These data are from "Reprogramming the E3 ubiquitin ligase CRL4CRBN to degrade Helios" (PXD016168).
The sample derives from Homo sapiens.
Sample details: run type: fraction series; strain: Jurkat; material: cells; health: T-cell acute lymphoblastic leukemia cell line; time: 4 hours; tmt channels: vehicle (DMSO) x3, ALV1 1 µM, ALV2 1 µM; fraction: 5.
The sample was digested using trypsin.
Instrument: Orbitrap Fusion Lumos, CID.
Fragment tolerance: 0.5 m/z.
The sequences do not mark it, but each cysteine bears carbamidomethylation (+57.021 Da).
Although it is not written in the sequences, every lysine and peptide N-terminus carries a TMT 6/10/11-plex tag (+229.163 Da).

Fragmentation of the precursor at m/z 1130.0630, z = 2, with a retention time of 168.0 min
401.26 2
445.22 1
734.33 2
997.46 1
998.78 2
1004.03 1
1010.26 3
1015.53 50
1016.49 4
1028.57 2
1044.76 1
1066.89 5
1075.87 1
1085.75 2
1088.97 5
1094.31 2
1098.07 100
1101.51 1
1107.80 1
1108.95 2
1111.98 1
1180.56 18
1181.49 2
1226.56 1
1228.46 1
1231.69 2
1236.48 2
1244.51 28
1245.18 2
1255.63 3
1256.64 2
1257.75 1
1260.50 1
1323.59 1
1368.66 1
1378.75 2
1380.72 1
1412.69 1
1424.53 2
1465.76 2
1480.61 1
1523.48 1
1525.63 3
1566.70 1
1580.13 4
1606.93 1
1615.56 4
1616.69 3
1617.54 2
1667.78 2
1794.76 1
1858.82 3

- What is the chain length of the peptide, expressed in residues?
  18 residues.

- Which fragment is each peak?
  y3 (401.26), y6 (734.33), y9 (1015.53), y13 (1465.76), b9 (1244.51), b12 (1525.63), b15 (1858.82), b9-H2O (1226.56), b10-H2O (1323.59), y9 isotope (1016.49)

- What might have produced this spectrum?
  - SQM(ox)TTSFTDPAISMDLLR [high, 99%]

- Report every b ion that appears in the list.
  b9, b12 and b15.